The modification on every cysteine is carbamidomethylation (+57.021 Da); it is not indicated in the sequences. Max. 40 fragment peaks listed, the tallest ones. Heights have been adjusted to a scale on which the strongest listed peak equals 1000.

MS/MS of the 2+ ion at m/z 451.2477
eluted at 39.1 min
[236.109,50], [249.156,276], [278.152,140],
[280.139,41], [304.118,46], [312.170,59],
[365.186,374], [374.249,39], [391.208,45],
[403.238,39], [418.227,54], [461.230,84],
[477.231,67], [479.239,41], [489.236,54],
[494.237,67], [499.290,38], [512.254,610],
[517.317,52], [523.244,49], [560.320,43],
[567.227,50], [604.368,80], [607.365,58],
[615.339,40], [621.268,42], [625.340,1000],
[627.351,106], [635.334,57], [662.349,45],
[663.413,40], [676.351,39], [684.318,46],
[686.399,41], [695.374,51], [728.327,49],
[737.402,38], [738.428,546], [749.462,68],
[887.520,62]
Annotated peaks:
- y2 +MK, 278.152
- y3 +S, 365.186
- y4 +F, 512.254
- y5 +I, 625.340
- y6 +I, 738.428
Peptide: YIIFSMK
How sure: confident, 99%
Not ruled out: -
Precursor error: +3.3 ppm
Neutral mass: 900.481 Da
Order taken from the database: M6-K7

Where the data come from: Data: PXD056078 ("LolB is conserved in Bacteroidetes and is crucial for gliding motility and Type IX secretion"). Sample organism: Flavobacterium johnsoniae. Proteins were cut into peptides with trypsin. The instrument in this experiment was timsTOF Pro.